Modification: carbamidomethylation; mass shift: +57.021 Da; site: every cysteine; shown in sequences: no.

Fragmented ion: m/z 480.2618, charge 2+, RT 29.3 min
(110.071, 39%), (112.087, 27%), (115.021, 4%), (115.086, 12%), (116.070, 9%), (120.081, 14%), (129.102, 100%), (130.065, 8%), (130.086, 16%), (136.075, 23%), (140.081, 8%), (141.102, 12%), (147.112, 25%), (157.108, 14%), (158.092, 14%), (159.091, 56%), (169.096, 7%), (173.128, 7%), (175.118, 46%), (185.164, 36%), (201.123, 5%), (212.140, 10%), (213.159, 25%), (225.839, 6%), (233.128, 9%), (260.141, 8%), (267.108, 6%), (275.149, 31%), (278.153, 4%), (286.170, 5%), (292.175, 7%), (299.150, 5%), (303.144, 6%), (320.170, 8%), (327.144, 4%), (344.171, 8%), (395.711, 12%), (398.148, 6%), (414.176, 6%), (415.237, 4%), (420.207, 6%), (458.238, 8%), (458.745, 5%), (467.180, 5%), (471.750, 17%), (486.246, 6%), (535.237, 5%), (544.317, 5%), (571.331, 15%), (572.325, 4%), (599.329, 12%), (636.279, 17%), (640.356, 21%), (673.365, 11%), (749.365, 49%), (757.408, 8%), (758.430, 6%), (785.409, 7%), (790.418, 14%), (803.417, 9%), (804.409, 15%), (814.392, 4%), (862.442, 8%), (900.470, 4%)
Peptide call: RYPS[-18.0106]LWR
P(correct): 85%
Modifications: dehydration on S4
Theoretical neutral mass: 958.5137 Da
Precursor error: -4.9 ppm
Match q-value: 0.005
Source protein: SWI/SNF-related matrix-associated actin-dependent regulator of chromatin subfamily B member 1 (SMARCB1, Q12824)
Protein positions: 46-52
Neutral mass: 958.509 Da
Residues the ladder does not order: P3-S4
Marked peaks:
112.087	Imm-R-NH3
136.075	Imm-Y
157.108	y1-H2O
158.092	y1-NH3
159.091	Imm-W
175.118	y1
292.175	a2
303.144	b2-NH3
320.170	b2
344.171	y2-NH3
471.750	precursor-NH3(2+)
486.246	b4
571.331	a5
599.329	b5
640.356	y5
785.409	b6
803.417	y6

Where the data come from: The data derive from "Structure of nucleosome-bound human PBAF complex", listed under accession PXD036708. Organism(s): Homo sapiens. Structural study of the recombinant 13-subunit human PBAF chromatin remodeling complex bound to an in vitro acetylated nucleosome in the ADP-BeF3 state. Cross-linking mass spectrometry of the PBAF-nucleosome complex supported cryo-EM model building; the three runs are repeat injections of one cross-linked sample. Experimental condition: strain: Expi293F; material: purified recombinant PBAF complex bound to acetylated nucleosome; treatment: DSS cross-linking with ADP-BeF3. Enzyme: trypsin. Acquisition details: instrument Q Exactive, fragmentation HCD.